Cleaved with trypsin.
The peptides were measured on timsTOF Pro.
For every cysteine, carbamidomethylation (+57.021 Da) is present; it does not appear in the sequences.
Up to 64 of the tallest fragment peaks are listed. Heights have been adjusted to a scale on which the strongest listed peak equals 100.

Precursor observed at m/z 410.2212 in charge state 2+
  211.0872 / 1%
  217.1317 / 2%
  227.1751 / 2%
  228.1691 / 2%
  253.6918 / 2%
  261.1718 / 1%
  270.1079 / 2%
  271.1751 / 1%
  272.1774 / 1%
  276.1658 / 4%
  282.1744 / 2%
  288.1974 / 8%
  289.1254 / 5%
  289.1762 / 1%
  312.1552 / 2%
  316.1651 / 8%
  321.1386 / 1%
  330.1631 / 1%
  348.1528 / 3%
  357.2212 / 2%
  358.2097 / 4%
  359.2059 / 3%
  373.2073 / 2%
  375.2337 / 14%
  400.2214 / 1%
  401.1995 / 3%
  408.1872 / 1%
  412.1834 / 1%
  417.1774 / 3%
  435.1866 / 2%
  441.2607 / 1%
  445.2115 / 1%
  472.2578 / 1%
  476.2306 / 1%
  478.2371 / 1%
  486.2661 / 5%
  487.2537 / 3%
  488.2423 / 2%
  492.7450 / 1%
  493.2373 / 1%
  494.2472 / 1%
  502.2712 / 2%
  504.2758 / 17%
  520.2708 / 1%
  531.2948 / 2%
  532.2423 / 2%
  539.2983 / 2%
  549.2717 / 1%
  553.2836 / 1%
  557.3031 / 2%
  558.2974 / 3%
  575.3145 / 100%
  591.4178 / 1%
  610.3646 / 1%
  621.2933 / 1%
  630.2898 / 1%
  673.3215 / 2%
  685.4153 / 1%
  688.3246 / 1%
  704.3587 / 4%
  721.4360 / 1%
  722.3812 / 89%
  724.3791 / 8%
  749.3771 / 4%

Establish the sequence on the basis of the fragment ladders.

For the precursor at m/z 410.2212 in charge state 2+, the neutral mass is 818.428 Da.

y series, C-terminal residue first, counted from water plus a proton (19.018):
y? 375.2337: +356.2159 = a gap that this step does not resolve
y? 504.2758: +129.0421 = E
y? 575.3145: +71.0387 = A
y? 722.3812: +147.0667 = F
Last y -> MH+ (whole peptide): 97.05 = P

b ladder, read from the N-terminal end, beginning with a proton (1.007):
b? 316.1651: +315.1578 = a gap that this step does not resolve
b? 445.2115: +129.0464 = E
b? 532.2423: +87.0308 = S
MH+ - H2O - last b ion: 269.18 = tentatively L/I + R, order unknown

The steps fix PFAES<269.18>, where a mass stands for residues that they leave open.

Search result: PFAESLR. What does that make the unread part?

LR weighs 269.185, for the gap of 269.18.
The peptide's calculated mass is 818.429 Da.

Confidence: 99%
Peak labels: 375.2337 (y(3)); 504.2758 (y(4)); 575.3145 (y(5)); 722.3812 (y(6)); 316.1651 (b(3)); 445.2115 (b(4)); 532.2423 (b(5)); 271.1751 (y(2)-NH3); 357.2212 (y(3)-H2O); 358.2097 (y(3)-NH3); 486.2661 (y(4)-H2O); 487.2537 (y(4)-NH3); 557.3031 (y(5)-H2O); 217.1317 (a(2)); 312.1552 (int(ESL-H2O)); 330.1631 (int(ESL)); 348.1528 (int(FAE)); 401.1995 (int(AESL)); 435.1866 (int(FAES))